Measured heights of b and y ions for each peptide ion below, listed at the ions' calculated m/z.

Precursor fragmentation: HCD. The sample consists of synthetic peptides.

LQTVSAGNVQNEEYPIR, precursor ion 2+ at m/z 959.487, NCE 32
175.119	22 (y1);
242.150	100 (b2);
288.203	3 (y2);
343.198	56 (b3);
385.256	76 (y3);
442.266	4 (b4);
529.298	3 (b5);
548.319	42 (y4);
600.335	1 (b6);
677.362	17 (y5);
771.400	1 (b8);
788.392	3 (y14^2+);
806.404	12 (y6);
870.468	3 (b9);
920.447	23 (y7);
1048.506	36 (y8);
1147.574	18 (y9);
1261.617	14 (y10);
1318.639	57 (y11);
1389.676	29 (y12);
1476.708	68 (y13);
1575.776	14 (y14);
1676.824	19 (y15)

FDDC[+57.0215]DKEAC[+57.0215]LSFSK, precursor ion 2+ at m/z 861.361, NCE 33
147.113	38 (y1);
234.145	100 (y2);
263.103	27 (b2);
378.130	33 (b3);
381.213	46 (y3);
468.245	52 (y4);
491.185	1 (b8^2+);
535.271	5 (y9^2+);
538.160	7 (b4);
571.200	4 (b9^2+);
581.329	17 (y5);
592.784	3 (y10^2+);
627.742	1 (b10^2+);
653.187	16 (b5);
671.258	2 (b11^2+);
672.800	18 (y11^2+);
730.313	27 (y12^2+);
741.360	18 (y6);
781.282	6 (b6);
787.827	13 (y13^2+);
812.397	29 (y7);
910.325	13 (b7);
941.440	26 (y8);
981.362	12 (b8);
1069.535	15 (y9);
1141.392	7 (b9);
1184.562	11 (y10);
1254.477	4 (b10);
1341.509	4 (b11);
1344.592	3 (y11);
1459.619	3 (y12);
1488.577	1 (b12);
1575.609	2 (b13)

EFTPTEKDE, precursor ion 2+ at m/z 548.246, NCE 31
148.060	26 (y1);
263.087	8 (y2);
277.118	38 (b2);
311.140	2 (y5^2+);
359.666	96 (y6^2+);
378.166	9 (b3);
391.182	18 (y3);
410.190	23 (y7^2+);
474.719	4 (b8^2+);
475.219	3 (b4);
520.225	10 (y4);
621.273	20 (y5);
718.325	100 (y6);
819.373	27 (y7);
948.431	1 (b8)

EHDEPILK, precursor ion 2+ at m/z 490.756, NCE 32
147.113	100 (y1);
260.197	79 (y2);
267.109	64 (b2);
382.136	32 (b3);
426.235	92 (y7^2+);
470.334	71 (y4);
511.178	55 (b4);
599.376	22 (y5);
608.231	26 (b5);
714.403	86 (y6);
721.315	41 (b6);
834.399	12 (b7);
851.462	18 (y7)

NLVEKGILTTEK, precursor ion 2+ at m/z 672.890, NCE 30
147.113	12 (y1);
276.155	9 (y2);
377.203	20 (y3);
445.271	2 (y8^2+);
478.251	36 (y4);
509.793	4 (y9^2+);
559.327	4 (y10^2+);
584.340	13 (b5);
591.335	39 (y5);
615.869	31 (y11^2+);
641.362	4 (b6);
704.419	11 (y6);
754.446	8 (b7);
761.440	100 (y7);
867.530	6 (b8);
889.535	2 (y8);
1018.578	4 (y9);
1069.625	1 (b10);
1198.668	1 (b11)

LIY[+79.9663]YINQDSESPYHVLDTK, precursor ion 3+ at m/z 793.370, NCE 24
147.113	18 (y1);
227.175	32 (b2);
248.160	52 (y2);
470.205	27 (b3);
476.271	7 (y4);
486.761	5 (y8^2+);
530.277	17 (y9^2+);
633.268	23 (b4);
638.314	7 (y11^2+);
695.828	7 (y12^2+);
746.352	10 (b5);
759.857	6 (y13^2+);
816.879	41 (y14^2+);
873.421	17 (y15^2+);
954.952	30 (y16^2+);
972.515	23 (y8);
1059.547	16 (y9);
1065.975	20 (b17^2+);
1076.467	100 (y17^2+);
1188.589	79 (y10)

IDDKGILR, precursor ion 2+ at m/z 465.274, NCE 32
175.119	19 (y1);
229.118	12 (b2);
288.203	10 (y2);
293.705	17 (y5^2+);
344.145	4 (b3);
351.219	42 (y6^2+);
401.287	10 (y3);
408.732	56 (y7^2+);
458.309	100 (y4);
529.262	5 (b5);
586.404	39 (y5);
642.346	3 (b6);
701.430	43 (y6);
816.457	64 (y7)